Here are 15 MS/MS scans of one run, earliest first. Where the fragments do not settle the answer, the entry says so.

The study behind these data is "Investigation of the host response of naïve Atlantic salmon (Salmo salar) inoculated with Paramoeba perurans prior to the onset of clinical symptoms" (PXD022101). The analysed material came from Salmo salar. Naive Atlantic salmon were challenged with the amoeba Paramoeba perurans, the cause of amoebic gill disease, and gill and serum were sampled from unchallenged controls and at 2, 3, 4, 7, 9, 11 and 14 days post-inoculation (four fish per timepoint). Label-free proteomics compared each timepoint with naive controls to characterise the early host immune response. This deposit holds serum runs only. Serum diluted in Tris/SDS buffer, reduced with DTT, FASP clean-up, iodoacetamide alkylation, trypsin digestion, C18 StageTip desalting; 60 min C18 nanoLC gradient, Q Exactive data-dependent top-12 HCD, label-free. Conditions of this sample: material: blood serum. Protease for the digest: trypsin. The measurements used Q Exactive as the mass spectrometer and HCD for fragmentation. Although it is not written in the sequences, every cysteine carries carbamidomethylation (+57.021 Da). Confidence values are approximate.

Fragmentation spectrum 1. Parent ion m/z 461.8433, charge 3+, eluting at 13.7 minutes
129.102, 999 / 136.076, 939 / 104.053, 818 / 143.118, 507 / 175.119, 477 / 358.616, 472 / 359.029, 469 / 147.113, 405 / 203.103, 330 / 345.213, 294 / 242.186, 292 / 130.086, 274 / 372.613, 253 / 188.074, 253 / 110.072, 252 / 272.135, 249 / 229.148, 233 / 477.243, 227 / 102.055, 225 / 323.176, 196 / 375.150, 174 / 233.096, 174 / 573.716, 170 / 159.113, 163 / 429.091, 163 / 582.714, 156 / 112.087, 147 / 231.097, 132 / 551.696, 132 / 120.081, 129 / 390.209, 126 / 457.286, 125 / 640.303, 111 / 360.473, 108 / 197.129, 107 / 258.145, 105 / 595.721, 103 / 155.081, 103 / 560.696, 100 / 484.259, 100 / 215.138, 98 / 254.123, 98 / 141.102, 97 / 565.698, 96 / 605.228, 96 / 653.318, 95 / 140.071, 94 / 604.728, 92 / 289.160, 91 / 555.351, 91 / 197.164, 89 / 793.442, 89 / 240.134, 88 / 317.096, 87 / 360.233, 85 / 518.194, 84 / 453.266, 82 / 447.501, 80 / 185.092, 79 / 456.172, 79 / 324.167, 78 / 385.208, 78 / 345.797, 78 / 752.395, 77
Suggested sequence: METNTEYSTNR and a calcium ion in place of two protons (+37.947 Da), position not fixed by the fragments
Probability correct: 0.75
Runners-up: another sequence or form (confidence 0.25)
Peak labels: 175.119 (y1+), 289.160 (y2+), 390.209 (y3+), 477.243 (y4+), 640.303 (y5+), 375.150 (y9+++), 272.135 (y2-NH3+), 233.096 (a2+), 456.172 (prec-NH3+++), 102.055 (imm. E), 104.053 (imm. M), 112.087 (imm. R-NH3), 136.076 (imm. Y)

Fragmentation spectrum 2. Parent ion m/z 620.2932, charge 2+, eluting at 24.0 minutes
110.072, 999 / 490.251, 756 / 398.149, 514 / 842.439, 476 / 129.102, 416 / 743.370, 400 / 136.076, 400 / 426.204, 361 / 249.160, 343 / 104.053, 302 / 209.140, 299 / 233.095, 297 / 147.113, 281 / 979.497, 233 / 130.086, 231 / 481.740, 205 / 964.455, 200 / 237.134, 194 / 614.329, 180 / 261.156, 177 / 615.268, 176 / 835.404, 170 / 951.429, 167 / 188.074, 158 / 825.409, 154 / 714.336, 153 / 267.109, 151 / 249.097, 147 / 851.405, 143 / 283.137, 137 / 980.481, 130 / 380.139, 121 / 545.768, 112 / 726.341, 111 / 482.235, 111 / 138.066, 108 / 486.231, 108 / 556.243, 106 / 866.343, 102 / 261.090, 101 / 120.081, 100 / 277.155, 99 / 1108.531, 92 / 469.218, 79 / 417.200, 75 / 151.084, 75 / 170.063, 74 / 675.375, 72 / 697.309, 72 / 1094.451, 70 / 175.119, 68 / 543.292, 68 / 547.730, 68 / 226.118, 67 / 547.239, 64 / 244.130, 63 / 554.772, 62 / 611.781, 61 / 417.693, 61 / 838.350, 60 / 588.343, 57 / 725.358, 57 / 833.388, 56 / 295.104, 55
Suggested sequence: not identified

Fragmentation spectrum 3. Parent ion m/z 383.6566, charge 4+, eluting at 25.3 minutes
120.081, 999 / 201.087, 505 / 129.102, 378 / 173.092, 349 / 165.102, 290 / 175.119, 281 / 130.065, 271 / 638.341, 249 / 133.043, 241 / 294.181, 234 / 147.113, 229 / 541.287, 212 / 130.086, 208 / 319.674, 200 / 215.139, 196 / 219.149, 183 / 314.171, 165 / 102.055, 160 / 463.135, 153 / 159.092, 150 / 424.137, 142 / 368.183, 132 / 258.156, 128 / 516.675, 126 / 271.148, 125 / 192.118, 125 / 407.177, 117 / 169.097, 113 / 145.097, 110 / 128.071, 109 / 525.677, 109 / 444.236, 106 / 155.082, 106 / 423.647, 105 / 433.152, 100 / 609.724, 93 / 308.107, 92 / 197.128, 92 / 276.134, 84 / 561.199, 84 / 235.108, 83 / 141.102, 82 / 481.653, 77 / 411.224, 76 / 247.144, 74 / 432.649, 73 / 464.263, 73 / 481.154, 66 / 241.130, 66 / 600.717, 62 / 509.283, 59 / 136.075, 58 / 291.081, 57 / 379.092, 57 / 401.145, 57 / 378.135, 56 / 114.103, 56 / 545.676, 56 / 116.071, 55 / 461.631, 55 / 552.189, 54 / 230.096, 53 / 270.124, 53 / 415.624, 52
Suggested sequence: AELPAADQCEDFK and a calcium ion in place of two protons (+37.947 Da), position not fixed by the fragments
Probability correct: 0.90
Peak labels: 147.113 (y1+), 294.181 (y2+), 525.677 (y8++), 561.199 (y9++), 609.724 (y10++), 201.087 (b2+), 314.171 (b3+), 411.224 (b4+), 129.102 (y1-H2O+), 130.086 (y1-NH3+), 481.154 (y7-H2O++), 516.675 (y8-H2O++), 552.189 (y9-H2O++), 600.717 (y10-H2O++), 173.092 (a2+), 102.055 (imm. E), 120.081 (imm. F), 133.043 (imm. C(cam)), 481.653 (y7-H2O++ M+1)

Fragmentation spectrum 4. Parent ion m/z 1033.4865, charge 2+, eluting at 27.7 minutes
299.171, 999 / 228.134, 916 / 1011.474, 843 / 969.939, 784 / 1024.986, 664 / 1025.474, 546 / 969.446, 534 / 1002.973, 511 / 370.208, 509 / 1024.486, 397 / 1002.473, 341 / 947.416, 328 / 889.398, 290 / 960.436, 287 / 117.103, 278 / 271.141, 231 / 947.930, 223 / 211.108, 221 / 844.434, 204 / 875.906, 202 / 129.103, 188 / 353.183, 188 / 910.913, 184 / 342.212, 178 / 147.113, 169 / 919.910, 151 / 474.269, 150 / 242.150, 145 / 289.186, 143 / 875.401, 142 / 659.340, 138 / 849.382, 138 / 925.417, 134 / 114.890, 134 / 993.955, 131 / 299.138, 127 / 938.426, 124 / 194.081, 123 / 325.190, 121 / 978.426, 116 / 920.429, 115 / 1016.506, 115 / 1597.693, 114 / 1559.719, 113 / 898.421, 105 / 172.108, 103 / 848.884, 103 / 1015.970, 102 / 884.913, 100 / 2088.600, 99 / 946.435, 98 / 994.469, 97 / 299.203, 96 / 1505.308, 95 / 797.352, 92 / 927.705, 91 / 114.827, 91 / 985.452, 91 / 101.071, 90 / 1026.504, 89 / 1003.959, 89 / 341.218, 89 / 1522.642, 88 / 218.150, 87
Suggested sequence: VQAAVGPMTESLGQGQGQAAK + a calcium ion in place of two protons (+37.947 Da) (site open)
Probability correct: 0.90
Peak labels: 147.113 (y1+), 218.150 (y2+), 289.186 (y3+), 474.269 (y5+), 659.340 (y7+), 844.434 (y9+), 1597.693 (y16+), 848.884 (y17++), 919.910 (y19++), 228.134 (b2+), 299.171 (b3+), 370.208 (b4+), 129.103 (y1-H2O+), 1522.642 (y15-H2O+), 875.401 (y18-H2O++), 910.913 (y19-H2O++), 211.108 (b2-NH3+), 353.183 (b4-NH3+), 342.212 (a4+), 1024.486 (prec-H2O++), 1024.986 (prec-NH3++), 242.150 (int. AAV), 271.141 (int. QAA), 325.190 (int. AVGP), 101.071 (imm. Q), 849.382 (y17++ M+1), 875.906 (y18-H2O++ M+1)

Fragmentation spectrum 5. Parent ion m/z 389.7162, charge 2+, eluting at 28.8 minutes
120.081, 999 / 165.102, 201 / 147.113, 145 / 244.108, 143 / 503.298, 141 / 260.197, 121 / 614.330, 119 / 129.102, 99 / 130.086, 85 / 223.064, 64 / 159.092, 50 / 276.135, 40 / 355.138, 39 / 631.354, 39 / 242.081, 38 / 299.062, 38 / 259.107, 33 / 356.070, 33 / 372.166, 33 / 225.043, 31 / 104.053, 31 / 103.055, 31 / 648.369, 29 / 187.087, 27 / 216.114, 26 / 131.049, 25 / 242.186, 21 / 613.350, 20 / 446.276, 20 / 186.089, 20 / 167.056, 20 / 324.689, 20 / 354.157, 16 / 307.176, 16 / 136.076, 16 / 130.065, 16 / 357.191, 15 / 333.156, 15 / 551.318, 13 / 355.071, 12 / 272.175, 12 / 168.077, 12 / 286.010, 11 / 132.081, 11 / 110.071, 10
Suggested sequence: FGAGGKGGK
Probability correct: 0.90
Peak labels: 147.113 (y1+), 446.276 (y5+), 503.298 (y6+), 631.354 (y8+), 276.135 (b3+), 333.156 (b4+), 129.102 (y1-H2O+), 130.086 (y1-NH3+), 614.330 (y8-NH3+), 187.087 (b2-H2O+), 372.166 (b5-H2O+), 186.089 (int. GAG), 120.081 (imm. F)

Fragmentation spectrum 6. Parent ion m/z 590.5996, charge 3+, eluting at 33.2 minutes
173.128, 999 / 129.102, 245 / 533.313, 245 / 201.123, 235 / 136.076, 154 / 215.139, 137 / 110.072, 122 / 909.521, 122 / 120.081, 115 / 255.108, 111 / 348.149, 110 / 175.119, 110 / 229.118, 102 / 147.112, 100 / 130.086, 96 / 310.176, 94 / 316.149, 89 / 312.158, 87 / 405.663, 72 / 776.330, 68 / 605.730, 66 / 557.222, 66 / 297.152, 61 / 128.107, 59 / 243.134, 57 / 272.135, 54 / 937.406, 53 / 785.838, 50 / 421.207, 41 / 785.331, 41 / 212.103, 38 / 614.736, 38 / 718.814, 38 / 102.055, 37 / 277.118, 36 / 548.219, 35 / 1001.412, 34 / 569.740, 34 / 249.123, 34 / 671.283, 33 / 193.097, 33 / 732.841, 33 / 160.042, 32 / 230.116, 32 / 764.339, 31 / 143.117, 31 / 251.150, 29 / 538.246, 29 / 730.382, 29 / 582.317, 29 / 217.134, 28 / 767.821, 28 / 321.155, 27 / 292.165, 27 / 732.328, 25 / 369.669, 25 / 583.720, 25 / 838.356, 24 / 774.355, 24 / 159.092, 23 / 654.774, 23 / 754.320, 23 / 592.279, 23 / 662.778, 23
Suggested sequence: SIDLLDDTEYKEYK with a potassium ion in place of a proton (+37.956 Da) (unlocalised)
Probability correct: 0.90
Peak labels: 147.112 (y1+), 310.176 (y2+), 730.382 (y5+), 538.246 (y8++), 614.736 (y9++), 671.283 (y10++), 785.331 (y12++), 201.123 (b2+), 316.149 (b3+), 129.102 (y1-H2O+), 130.086 (y1-NH3+), 292.165 (y2-H2O+), 421.207 (y3-H2O+), 605.730 (y9-H2O++), 662.778 (y10-NH3++), 718.814 (y11-H2O++), 776.330 (y12-H2O++), 173.128 (a2+), 229.118 (int. ID), 102.055 (imm. E), 136.076 (imm. Y), 785.838 (y12++ M+1)

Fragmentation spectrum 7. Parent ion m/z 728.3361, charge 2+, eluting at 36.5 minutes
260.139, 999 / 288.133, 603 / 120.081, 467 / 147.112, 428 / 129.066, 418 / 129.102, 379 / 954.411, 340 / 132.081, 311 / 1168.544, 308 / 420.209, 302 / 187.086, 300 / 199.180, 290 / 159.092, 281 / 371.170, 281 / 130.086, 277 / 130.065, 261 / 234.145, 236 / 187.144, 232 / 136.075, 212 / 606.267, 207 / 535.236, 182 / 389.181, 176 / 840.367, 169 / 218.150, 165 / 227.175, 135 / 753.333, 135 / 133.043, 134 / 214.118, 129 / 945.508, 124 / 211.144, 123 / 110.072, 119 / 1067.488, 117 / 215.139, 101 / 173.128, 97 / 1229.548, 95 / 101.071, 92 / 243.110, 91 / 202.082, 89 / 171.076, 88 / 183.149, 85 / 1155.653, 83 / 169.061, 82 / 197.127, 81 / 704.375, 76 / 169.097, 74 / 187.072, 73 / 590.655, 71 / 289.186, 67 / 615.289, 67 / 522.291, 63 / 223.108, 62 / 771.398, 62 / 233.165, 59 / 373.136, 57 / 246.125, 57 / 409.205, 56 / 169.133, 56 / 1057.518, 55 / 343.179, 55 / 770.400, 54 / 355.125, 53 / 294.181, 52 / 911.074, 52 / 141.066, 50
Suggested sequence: TWTINSFADGESK
Probability correct: 0.99
Peak labels: 147.112 (y1+), 234.145 (y2+), 420.209 (y4+), 535.236 (y5+), 606.267 (y6+), 753.333 (y7+), 840.367 (y8+), 954.411 (y9+), 1067.488 (y10+), 1168.544 (y11+), 288.133 (b2+), 389.181 (b3+), 129.102 (y1-H2O+), 130.086 (y1-NH3+), 371.170 (b3-H2O+), 260.139 (a2+), 187.072 (int. AD), 187.144 (int. TI-CO), 197.127 (int. TI-H2O), 202.082 (int. NS), 215.139 (int. TI), 373.136 (int. ADGE), 120.081 (imm. F), 159.092 (imm. W)

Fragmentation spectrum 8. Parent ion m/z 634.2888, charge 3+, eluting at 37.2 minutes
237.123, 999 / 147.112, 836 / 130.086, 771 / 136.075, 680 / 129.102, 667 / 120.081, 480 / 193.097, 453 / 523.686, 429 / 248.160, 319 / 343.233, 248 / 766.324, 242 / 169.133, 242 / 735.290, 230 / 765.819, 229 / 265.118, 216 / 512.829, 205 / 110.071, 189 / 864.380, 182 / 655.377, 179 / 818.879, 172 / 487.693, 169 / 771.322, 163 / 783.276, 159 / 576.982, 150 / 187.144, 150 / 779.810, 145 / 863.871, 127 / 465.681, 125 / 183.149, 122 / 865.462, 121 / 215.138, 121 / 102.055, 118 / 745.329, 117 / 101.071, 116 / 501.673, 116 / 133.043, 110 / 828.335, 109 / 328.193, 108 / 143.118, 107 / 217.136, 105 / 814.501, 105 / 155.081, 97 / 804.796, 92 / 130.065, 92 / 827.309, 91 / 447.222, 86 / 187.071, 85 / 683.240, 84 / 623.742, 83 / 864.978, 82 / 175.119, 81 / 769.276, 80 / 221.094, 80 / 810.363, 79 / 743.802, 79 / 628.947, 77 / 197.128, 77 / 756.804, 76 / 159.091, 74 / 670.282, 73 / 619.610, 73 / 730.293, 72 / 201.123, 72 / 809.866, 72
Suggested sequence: TYFSHWADLSPGSAPVK with a calcium ion in place of two protons (+37.947 Da) (unlocalised)
Probability correct: 0.40
Runners-up: another sequence or form (confidence 0.60)
Peak labels: 147.112 (y1+), 343.233 (y3+), 655.377 (y7+), 328.193 (y7++), 745.329 (y14++), 818.879 (y15++), 265.118 (b2+), 523.686 (b8++), 623.742 (b10++), 779.810 (b14++), 828.335 (b15++), 129.102 (y1-H2O+), 130.086 (y1-NH3+), 809.866 (y15-H2O++), 810.363 (y15-NH3++), 735.290 (b13-H2O++), 237.123 (a2+), 155.081 (int. PG), 169.133 (int. PV-CO), 197.128 (int. PV), 201.123 (int. LS), 110.071 (imm. H), 120.081 (imm. F), 136.075 (imm. Y), 159.091 (imm. W)

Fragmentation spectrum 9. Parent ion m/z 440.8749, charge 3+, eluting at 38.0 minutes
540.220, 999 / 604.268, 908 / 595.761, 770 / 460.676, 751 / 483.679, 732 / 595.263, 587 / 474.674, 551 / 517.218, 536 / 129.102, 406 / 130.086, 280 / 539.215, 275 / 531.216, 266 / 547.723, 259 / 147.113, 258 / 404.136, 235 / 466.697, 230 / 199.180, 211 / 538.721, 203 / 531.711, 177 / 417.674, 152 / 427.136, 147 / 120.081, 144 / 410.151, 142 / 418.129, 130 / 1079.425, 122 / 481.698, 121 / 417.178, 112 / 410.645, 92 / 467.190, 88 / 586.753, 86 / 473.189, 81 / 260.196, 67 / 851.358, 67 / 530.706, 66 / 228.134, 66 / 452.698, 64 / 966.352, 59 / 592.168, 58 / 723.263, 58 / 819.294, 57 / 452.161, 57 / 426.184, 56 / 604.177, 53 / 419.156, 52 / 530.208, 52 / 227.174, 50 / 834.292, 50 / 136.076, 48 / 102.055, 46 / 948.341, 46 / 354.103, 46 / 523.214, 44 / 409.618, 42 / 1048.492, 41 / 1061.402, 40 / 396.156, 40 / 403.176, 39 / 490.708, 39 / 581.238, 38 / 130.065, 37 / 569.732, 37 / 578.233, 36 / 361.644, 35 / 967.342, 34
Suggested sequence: ILNEFYNELK and a calcium ion in place of two protons (+37.947 Da), position not fixed by the fragments
Probability correct: 0.90
Peak labels: 147.113 (y1+), 260.196 (y2+), 851.358 (y6+), 426.184 (y6++), 490.708 (y7++), 547.723 (y8++), 604.268 (y9++), 227.174 (b2+), 129.102 (y1-H2O+), 130.086 (y1-NH3+), 523.214 (y4-H2O+), 417.178 (y6-H2O++), 417.674 (y6-NH3++), 481.698 (y7-H2O++), 538.721 (y8-H2O++), 539.215 (y8-NH3++), 595.263 (y9-H2O++), 595.761 (y9-NH3++), 199.180 (a2+), 592.168 (int. FYNE(+37.95)), 102.055 (imm. E), 120.081 (imm. F), 136.076 (imm. Y)

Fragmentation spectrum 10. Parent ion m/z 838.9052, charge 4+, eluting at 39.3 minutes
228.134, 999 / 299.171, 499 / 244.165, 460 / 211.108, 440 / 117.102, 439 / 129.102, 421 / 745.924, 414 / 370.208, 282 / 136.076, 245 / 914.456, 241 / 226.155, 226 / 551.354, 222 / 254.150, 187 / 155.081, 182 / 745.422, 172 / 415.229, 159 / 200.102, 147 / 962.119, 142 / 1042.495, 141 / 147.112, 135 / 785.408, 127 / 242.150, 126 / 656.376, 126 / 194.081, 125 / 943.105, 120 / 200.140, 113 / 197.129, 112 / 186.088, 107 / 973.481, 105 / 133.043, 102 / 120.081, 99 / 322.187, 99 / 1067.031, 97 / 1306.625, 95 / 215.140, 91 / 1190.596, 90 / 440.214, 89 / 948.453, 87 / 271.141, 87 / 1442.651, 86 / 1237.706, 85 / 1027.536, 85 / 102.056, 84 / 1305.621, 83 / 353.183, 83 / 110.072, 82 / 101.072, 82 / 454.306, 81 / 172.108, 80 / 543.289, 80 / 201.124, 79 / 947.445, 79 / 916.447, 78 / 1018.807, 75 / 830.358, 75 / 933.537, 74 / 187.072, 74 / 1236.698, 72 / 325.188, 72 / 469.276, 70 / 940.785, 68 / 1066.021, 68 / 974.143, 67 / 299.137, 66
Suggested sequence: VQAAVGPM(+15.99)TESLGQGQGQAAKDYIEELQGNPK + a sodium ion in place of a proton (+21.982 Da) (site open)
Probability correct: 0.80
Runners-up: VQAAVGP(+15.99)MTESLGQGQGQAAKDYIEELQGNPK with a sodium ion in place of a proton (+21.982 Da) (unlocalised) (confidence 0.10)
The doubt is over which residue is modified.
Peak labels (top candidate): 147.112 (y1+), 244.165 (y2+), 415.229 (y4+), 543.289 (y5+), 656.376 (y6+), 785.408 (y7+), 914.456 (y8+), 1027.536 (y9+), 1190.596 (y10+), 1305.621 (y11+), 973.481 (y18++), 1066.021 (y20++), 943.105 (y26+++), 1442.651 (y27++), 962.119 (y27+++), 1018.807 (y29+++), 1042.495 (y30+++), 228.134 (b2+), 299.171 (b3+), 370.208 (b4+), 469.276 (b5+), 129.102 (y1-H2O+), 226.155 (y2-H2O+), 211.108 (b2-NH3+), 353.183 (b4-NH3+), 200.140 (a2+), 155.081 (int. GP), 172.108 (int. QA-CO), 186.088 (int. GQ), 200.102 (int. QA), 201.124 (int. SL), 242.150 (int. LQ), 254.150 (int. VGP), 271.141 (int. QAA), 325.188 (int. AVGP), 101.072 (imm. Q), 102.056 (imm. E), 136.076 (imm. Y), 1306.625 (y11+ M+1)

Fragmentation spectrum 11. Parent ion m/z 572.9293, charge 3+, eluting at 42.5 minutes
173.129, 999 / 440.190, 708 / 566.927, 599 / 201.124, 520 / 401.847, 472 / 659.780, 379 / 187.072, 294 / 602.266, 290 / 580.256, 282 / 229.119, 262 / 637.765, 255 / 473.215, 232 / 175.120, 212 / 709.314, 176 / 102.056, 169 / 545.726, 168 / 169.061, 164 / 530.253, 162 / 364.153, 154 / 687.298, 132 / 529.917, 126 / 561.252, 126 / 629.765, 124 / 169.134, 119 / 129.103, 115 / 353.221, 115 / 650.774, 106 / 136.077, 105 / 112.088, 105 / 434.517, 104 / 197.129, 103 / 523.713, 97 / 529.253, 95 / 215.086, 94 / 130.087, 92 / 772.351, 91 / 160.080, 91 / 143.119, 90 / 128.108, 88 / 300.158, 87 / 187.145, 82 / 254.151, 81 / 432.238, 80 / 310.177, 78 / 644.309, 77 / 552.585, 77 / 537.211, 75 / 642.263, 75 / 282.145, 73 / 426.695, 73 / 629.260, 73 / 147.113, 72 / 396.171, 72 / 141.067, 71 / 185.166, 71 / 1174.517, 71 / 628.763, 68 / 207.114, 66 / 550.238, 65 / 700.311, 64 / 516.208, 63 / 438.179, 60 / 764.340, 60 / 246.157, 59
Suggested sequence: none found

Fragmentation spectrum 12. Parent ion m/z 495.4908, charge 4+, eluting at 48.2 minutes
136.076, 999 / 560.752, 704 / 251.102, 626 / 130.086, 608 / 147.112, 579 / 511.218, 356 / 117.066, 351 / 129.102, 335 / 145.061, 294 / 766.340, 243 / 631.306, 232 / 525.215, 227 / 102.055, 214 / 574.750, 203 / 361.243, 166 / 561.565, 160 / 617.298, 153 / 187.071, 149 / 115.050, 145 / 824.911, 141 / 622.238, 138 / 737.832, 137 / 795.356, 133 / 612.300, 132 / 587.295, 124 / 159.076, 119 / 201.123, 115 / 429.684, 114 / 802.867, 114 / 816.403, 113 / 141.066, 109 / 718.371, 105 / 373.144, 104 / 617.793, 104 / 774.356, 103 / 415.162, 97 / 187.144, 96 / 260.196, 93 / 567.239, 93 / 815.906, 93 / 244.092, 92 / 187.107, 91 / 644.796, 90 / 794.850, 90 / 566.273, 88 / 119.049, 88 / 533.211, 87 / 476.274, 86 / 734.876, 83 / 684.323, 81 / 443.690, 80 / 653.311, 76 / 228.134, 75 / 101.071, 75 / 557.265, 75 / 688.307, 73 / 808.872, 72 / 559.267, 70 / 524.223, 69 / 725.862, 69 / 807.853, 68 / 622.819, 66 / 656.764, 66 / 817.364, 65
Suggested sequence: unknown

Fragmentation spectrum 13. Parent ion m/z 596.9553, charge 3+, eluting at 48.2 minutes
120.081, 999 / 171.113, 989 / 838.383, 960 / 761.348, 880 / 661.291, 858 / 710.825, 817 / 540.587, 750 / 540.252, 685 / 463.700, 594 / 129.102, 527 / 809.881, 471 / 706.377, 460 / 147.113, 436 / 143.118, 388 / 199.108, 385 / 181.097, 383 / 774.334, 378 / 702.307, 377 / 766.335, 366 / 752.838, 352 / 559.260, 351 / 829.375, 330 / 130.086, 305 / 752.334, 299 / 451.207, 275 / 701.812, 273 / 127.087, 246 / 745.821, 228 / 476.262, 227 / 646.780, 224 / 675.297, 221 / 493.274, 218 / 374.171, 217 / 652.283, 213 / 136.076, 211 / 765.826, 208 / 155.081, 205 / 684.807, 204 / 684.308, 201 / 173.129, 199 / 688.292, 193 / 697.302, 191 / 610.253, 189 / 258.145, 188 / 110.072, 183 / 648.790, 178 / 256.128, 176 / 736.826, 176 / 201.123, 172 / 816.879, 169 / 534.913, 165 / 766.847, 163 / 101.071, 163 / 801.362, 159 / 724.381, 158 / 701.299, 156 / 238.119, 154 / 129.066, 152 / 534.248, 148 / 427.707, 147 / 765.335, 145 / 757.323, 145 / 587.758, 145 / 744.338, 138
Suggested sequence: LGPTVFSADIQEAFQK, carrying a potassium ion in place of a proton (+37.956 Da) at an undetermined site
Probability correct: 0.90
Peak labels: 147.113 (y1+), 493.274 (y4+), 451.207 (y7++), 587.758 (y10++), 661.291 (y11++), 710.825 (y12++), 761.348 (y13++), 809.881 (y14++), 540.252 (y14+++), 838.383 (y15++), 559.260 (y15+++), 171.113 (b2+), 129.102 (y1-H2O+), 130.086 (y1-NH3+), 258.145 (y2-NH3+), 652.283 (y11-H2O++), 701.812 (y12-H2O++), 702.307 (y12-NH3++), 752.334 (y13-H2O++), 752.838 (y13-NH3++), 801.362 (y14-NH3++), 829.375 (y15-H2O++), 143.118 (a2+), 127.087 (int. GP-CO), 155.081 (int. GP), 173.129 (int. TV-CO), 181.097 (int. PT-H2O), 199.108 (int. PT), 201.123 (int. TV), 238.119 (int. GPT-H2O), 256.128 (int. GPT), 101.071 (imm. Q), 120.081 (imm. F), 540.587 (y14+++ M+1)

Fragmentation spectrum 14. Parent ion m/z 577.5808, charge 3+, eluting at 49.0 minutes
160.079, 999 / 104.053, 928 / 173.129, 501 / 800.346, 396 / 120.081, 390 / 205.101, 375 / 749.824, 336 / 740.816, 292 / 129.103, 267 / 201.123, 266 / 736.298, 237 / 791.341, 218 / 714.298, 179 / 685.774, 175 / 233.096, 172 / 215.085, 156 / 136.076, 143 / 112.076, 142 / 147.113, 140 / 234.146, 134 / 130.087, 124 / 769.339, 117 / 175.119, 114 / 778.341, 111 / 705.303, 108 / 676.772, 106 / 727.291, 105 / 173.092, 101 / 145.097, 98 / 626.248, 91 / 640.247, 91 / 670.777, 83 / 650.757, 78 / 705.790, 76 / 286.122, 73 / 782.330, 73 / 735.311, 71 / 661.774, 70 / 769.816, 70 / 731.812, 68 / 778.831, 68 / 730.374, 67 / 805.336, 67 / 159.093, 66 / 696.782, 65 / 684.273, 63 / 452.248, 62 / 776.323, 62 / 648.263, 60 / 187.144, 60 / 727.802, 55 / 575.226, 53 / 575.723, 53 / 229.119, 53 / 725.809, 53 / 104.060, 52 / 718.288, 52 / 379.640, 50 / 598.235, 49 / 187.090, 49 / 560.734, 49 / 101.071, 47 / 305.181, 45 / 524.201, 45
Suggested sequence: MTASSIESAFSEFASK and a calcium ion in place of two protons (+37.947 Da), position not fixed by the fragments
Probability correct: 0.90
Peak labels: 147.113 (y1+), 234.146 (y2+), 305.181 (y3+), 452.248 (y4+), 670.777 (y12++), 714.298 (y13++), 749.824 (y14++), 800.346 (y15++), 233.096 (b2+), 129.103 (y1-H2O+), 130.087 (y1-NH3+), 661.774 (y12-H2O++), 705.303 (y13-H2O++), 705.790 (y13-NH3++), 740.816 (y14-H2O++), 791.341 (y15-H2O++), 215.085 (b2-H2O+), 286.122 (b3-H2O+), 205.101 (a2+), 145.097 (int. TA-CO), 173.092 (int. TA), 173.129 (int. SI-CO), 201.123 (int. SI), 104.053 (imm. M), 120.081 (imm. F)

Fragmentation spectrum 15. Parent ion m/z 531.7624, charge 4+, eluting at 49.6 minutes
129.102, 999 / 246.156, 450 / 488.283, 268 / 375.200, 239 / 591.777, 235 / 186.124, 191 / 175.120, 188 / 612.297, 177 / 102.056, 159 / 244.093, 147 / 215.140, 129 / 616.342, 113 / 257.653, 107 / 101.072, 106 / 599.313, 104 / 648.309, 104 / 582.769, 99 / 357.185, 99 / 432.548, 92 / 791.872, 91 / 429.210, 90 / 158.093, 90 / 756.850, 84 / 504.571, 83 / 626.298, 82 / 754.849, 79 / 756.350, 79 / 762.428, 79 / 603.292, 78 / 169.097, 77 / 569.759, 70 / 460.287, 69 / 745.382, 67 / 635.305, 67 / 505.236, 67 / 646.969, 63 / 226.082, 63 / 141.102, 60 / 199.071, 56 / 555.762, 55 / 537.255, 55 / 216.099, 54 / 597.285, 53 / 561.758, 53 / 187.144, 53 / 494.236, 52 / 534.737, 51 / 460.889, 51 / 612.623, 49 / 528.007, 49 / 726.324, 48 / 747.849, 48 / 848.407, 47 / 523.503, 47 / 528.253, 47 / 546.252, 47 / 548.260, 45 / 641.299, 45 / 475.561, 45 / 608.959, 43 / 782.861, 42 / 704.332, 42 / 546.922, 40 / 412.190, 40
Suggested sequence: no peptide assigned